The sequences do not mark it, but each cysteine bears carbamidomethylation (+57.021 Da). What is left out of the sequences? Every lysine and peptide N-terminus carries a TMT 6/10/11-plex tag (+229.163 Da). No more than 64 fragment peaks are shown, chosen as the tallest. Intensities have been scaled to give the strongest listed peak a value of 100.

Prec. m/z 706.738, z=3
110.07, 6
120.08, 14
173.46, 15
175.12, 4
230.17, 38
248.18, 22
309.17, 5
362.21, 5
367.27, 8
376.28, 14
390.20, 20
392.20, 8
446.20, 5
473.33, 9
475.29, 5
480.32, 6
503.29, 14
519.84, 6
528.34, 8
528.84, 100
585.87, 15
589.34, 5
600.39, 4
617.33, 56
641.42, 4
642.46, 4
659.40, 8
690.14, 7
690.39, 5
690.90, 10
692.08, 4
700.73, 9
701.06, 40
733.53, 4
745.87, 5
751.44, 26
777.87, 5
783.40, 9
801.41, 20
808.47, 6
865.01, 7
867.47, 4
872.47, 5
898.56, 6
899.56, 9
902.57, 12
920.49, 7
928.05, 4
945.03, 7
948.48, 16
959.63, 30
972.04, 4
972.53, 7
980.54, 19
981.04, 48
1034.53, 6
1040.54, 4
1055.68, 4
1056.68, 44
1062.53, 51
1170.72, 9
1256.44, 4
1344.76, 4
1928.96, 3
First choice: CLNPSFNPPEKK, 99%
PTMs: only the fixed ones; Molecular formula: C87[13C]12H159N20[15N]3O25S; Calculated mass: 2117.1912 Da; Share of listed intensity explained: 69%; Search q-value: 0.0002; Protein's organism: Homo sapiens; Order taken from the database: P4-S5, P9-E10
Fragment assignments:
110.07, 6 (?)
120.08, 14 (immonium F)
173.46, 15 (?)
175.12, 4 (?)
230.17, 38 (intact tag)
248.18, 22 (?)
309.17, 5 (?)
362.21, 5 (a1)
367.27, 8 (y2^2)
376.28, 14 (y1)
390.20, 20 (b1)
392.20, 8 (?)
446.20, 5 (int NPSF)
473.33, 9 (?)
475.29, 5 (a2)
480.32, 6 (y4^2)
503.29, 14 (b2)
519.84, 6 (y5-18^2)
528.34, 8 (?)
528.84, 100 (y5^2)
585.87, 15 (y6^2)
589.34, 5 (a3)
600.39, 4 (?)
617.33, 56 (b3)
641.42, 4 (?)
642.46, 4 (?)
659.40, 8 (y7^2)
690.14, 7 (?)
690.39, 5 (?)
690.90, 10 (?)
692.08, 4 (?)
700.73, 9 (precursor-18^3)
701.06, 40 (precursor-17^3)
733.53, 4 (y2)
745.87, 5 (?)
751.44, 26 (y9^2)
777.87, 5 (?)
783.40, 9 (b5-18)
801.41, 20 (b5)
808.47, 6 (y10^2)
865.01, 7 (y11^2)
867.47, 4 (?)
872.47, 5 (?)
898.56, 6 (?)
899.56, 9 (?)
902.57, 12 (?)
920.49, 7 (a6)
928.05, 4 (?)
945.03, 7 (?)
948.48, 16 (b6)
959.63, 30 (y4)
972.04, 4 (?)
972.53, 7 (?)
980.54, 19 (?)
981.04, 48 (?)
1034.53, 6 (a7)
1040.54, 4 (?)
1055.68, 4 (?)
1056.68, 44 (y5)
1062.53, 51 (b7)
1170.72, 9 (y6)
1256.44, 4 (?)
1344.76, 4 (?)
1928.96, 3 (?)

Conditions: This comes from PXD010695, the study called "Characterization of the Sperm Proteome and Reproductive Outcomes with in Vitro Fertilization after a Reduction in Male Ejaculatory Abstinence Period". In terms of species, the sample is from Homo sapiens. Sample details: material: sperm from semen; clinical group: normal. Protease for the digest: trypsin. The instrument in this experiment was Orbitrap Fusion; ions were fragmented by HCD.